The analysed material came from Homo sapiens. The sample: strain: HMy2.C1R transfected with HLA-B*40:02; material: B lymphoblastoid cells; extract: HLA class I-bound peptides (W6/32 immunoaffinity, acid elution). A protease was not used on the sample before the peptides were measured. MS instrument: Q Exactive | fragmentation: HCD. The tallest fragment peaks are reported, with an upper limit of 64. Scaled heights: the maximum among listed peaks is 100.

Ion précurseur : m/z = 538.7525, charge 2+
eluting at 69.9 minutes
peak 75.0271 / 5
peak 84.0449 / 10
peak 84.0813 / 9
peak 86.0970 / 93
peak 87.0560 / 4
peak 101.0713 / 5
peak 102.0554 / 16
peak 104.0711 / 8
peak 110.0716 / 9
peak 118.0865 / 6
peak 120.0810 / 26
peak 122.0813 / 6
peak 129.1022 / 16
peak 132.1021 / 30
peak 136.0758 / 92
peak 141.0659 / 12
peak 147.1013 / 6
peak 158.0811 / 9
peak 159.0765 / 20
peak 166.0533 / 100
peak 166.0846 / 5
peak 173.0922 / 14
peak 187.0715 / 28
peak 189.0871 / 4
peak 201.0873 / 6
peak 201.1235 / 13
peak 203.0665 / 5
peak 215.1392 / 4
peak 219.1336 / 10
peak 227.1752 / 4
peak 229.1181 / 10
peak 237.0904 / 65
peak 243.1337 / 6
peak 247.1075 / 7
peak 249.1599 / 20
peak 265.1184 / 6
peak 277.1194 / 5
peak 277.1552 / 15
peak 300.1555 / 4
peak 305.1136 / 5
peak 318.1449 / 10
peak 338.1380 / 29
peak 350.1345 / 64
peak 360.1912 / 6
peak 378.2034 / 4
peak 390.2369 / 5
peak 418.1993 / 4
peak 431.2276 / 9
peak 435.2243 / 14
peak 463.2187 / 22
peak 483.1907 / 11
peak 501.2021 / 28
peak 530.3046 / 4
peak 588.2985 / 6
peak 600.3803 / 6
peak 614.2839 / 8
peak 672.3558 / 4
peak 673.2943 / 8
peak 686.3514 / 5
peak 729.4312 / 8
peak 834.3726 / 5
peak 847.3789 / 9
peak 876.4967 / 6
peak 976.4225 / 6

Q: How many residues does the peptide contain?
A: Length: 9 residues.

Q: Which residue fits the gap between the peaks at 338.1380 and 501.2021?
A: A residue mass of 163.0633, that of tyrosine (Y), matches the observed gap of 163.0641.

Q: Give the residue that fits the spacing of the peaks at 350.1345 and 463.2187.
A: The step is 113.0842; leucine or isoleucine (L/I) has residue mass 113.0841 and matches it.

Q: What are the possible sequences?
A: GEYIIYTAM[Oxidation] (prob. 99%)

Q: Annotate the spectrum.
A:
84.0449: immonium E-H2O
86.0970: immonium L/I
102.0554: immonium E
136.0758: immonium Y
159.0765: a2
166.0533: y1
173.0922: y2-CH4SO
187.0715: b2
227.1752: int(II)
237.0904: y2
247.1075: int(YT-H2O)
249.1599: int(YI-CO)
265.1184: int(YT)
277.1552: int(YI)
338.1380: y3
350.1345: b3
360.1912: int(IYT-H2O)
378.2034: int(IYT)
390.2369: int(YII)
435.2243: a4
463.2187: b4
483.1907: y4-H2O
501.2021: y4
614.2839: y5